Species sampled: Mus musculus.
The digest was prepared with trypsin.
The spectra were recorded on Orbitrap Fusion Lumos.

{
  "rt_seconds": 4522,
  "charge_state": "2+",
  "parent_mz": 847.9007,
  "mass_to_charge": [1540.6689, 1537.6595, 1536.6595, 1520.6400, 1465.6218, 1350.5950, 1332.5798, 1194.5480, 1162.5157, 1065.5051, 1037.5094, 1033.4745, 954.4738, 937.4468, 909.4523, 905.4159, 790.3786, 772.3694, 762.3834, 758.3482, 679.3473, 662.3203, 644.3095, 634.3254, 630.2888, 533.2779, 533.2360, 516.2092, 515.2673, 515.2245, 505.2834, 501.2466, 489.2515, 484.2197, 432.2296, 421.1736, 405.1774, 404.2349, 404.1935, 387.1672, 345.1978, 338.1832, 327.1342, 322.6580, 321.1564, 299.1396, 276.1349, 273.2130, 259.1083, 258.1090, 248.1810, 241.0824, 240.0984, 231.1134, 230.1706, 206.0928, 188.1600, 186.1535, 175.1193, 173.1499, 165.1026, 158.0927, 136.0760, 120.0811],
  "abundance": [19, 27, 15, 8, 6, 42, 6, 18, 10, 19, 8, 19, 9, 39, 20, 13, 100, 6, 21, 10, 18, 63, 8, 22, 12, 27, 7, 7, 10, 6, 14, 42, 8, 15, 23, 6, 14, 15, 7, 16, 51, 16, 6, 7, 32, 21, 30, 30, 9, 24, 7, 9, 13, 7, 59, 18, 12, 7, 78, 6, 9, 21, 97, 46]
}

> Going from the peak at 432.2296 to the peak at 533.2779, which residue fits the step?
The interval measures 101.0483 and matches threonine (T), residue mass 101.0477.

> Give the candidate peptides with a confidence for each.
1) [TMT6plex]-DSTEQFQEYYR, 99%

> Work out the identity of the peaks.
790.38 [b5]; 136.08 [imm Y]; 175.12 [y1]; 662.32 [b4]; 230.17 [whole tag]; 345.20 [b1]; 120.08 [imm F]; 501.25 [y3]; 1350.60 [y10]; 937.45 [b6]; 321.16 [y2-NH3]; 276.13 [int(QF)]; 533.28 [b3]; 258.11 [int(EQ)]; 432.23 [b2]; 634.33 [a4]; 299.14 [int(YY-CO)]; 158.09 [y1-NH3]; 762.38 [a5]; 909.45 [a6]; 1033.47 [y7]; 1065.51 [b7]; 1194.55 [b8]; 387.17 [int(EQF-H2O)]; 338.18 [y2]; 484.22 [y3-NH3]; 404.23 [a2]; 505.28 [a3]; 405.18 [int(EQF)]; 905.42 [y6]; 240.10 [int(EQ-H2O)]; 630.29 [y4]; 1162.52 [y8]; 758.35 [y5]; 515.27 [b3-H2O]; 1037.51 [a7]; 644.31 [b4-H2O]; 404.19 [int(QFQ)]; 533.24 [int(EQFQ)]; 421.17 [int(QEY)]; 772.37 [b5-H2O]; 1332.58 [y10-H2O]; 327.13 [int(YY)]

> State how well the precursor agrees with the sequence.
Against the calculated m/z of 847.8966, the error is +4.8 ppm.

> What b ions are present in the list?
b1, b2, b3, b4, b5, b6, b7 and b8.

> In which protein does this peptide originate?
WD repeat-containing protein 47 (Wdr47, Q8CGF6), residues 422 to 432.